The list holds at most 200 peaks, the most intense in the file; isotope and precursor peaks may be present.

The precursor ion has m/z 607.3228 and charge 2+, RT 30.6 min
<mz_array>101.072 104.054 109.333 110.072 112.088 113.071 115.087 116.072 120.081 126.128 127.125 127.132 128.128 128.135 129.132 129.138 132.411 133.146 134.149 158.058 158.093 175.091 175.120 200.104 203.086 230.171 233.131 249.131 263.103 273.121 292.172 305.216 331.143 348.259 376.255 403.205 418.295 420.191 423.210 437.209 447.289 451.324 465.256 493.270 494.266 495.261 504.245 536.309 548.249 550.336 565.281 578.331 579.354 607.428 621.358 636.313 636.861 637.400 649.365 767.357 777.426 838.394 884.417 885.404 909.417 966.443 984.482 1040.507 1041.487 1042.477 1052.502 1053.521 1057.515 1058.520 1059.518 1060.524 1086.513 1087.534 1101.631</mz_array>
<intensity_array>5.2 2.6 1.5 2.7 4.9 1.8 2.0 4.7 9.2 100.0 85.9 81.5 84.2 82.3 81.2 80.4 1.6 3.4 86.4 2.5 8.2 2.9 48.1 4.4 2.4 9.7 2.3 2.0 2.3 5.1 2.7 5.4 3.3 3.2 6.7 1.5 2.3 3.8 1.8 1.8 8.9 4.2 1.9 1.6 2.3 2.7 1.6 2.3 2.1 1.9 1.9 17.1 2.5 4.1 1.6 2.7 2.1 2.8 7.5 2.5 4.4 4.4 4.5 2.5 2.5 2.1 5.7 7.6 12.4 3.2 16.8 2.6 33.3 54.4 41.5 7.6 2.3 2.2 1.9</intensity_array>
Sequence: [TMTpro]-AAMAQFDR 99%
Mods: a TMTpro tag on the N-terminus
Elemental formula: C46[13C]7H85N13[15N]2O15S
Theoretical neutral mass: 1212.6246 Da
Bonds covered: 6 of 7
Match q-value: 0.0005
From protein: Conserved oligomeric Golgi complex subunit 6 (Cog6, Q8R3I3)
Position in protein: 580-587
Organism: Mus musculus
Measured neutral mass: 1212.631 Da
Residues the ladder does not order: F6-D7
Interpreted peaks: 175.120 y1+, 437.209 y3+, 565.281 y4+, 636.313 y5+, 767.357 y6+, 838.394 y7+, 376.255 b1+, 447.289 b2+, 578.331 b3+, 649.365 b4+, 777.426 b5+, 158.093 y1-NH3+, 273.121 y2-NH3+, 420.191 y3-NH3+, 548.249 y4-NH3+, 348.259 a1+, 550.336 a3+, 331.143 internal MAQ, 101.072 imm(Q), 104.054 imm(M), 112.088 imm(R-NH3), 120.081 imm(F), 305.216 intact tag, 126.128 tag reporter, 127.125 tag reporter, 127.132 tag reporter, 128.128 tag reporter, 128.135 tag reporter, 129.132 tag reporter, 129.138 tag reporter, 133.146 tag reporter, 134.149 tag reporter

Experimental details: In terms of species, the sample is from Mus musculus. The sample: material: medial prefrontal cortex. Proteins were proteolysed with trypsin. The experiment used Orbitrap Fusion Lumos as its mass spectrometer.